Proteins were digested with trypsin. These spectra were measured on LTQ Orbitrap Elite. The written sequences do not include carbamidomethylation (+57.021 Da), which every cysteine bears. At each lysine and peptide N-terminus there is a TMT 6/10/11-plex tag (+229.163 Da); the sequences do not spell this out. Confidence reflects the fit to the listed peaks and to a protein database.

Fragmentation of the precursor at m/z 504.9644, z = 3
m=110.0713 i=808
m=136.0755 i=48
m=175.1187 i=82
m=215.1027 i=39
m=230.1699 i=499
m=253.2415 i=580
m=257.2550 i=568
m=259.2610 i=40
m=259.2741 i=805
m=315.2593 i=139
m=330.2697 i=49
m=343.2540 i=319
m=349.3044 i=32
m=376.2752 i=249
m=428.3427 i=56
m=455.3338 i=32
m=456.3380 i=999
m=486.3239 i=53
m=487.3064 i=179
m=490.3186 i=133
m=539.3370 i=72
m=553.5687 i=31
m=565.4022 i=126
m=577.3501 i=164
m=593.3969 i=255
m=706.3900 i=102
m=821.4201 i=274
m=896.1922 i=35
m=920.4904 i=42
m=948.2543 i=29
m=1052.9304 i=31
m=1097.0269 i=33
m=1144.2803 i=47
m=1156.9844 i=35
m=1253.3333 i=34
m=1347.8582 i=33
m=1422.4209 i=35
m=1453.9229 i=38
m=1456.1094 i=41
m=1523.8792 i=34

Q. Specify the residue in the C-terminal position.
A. Lysine, written K.

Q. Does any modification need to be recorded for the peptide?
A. No, none.

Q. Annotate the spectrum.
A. 376.2752: y1 +K | 490.3186: y2 +N | 577.3501: y3 +S | 706.3900: y4 +E | 821.4201: y5 +D | 920.4904: y6 +V | 343.2540: b1 +I | 456.3380: b2 +L | 593.3969: b3 +H | 315.2593: a1 | 428.3427: a2 | 565.4022: a3 | 215.1027: internal VD | 110.0713: imm. H | 230.1699: cleaved tag

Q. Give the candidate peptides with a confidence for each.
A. ILHVDESNK
Certainty: high, 99%

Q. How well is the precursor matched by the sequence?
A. A theoretical m/z of 504.9644 puts the error at 0.0 ppm.